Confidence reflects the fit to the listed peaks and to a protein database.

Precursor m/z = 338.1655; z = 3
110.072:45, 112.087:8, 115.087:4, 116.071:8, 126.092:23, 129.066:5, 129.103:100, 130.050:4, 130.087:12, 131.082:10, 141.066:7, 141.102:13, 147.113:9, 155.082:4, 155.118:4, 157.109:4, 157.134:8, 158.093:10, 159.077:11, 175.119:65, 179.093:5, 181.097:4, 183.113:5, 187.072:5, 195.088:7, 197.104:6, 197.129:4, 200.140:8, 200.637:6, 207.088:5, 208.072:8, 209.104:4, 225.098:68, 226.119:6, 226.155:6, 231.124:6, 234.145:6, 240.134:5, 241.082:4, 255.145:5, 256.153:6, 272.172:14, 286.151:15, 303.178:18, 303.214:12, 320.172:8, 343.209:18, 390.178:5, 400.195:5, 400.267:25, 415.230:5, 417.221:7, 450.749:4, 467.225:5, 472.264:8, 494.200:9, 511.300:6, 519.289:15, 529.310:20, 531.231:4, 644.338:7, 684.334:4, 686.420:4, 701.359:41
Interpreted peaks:
175.12	y1 +R
303.18	y2 +Q
417.22	y3 +N
225.10	b2 +SH
467.23	b4 +IE
157.11	y1-H2O
158.09	y1-NH3
286.15	y2-NH3
400.20	y3-NH3
207.09	b2-H2O
320.17	b3-H2O
197.10	a2
110.07	imm H
112.09	imm R-NH3
First choice: SHIEENQR (prob. 0.98)
Mods: none; Formula: C40H65N15O16; Precursor mass error: +1.3 ppm; Share of listed intensity explained: 34%; Protein: Regulator of microtubule dynamics protein 3 (Rmdn3, Q3UJU9); Organism: Mus musculus; Neutral mass: 1011.475 Da; Order not shown by the fragments: S1-H2, I3-E4
Probable co-eluting peptide: LAKGDEPKR [z=3] - y2 303.21, y3 400.27, y4 529.31, y5 644.34, y6 701.36

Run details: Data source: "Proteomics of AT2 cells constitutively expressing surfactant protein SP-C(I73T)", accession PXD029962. Sample organism: Mus musculus. Experimental condition: strain: C57BL/6J; material: isolated lung alveolar type 2 cells; genotype: Sftpc I73T knock-in (I73T/CreERT). Peptides were generated by digestion with trypsin. Instrument: Q Exactive HF, HCD.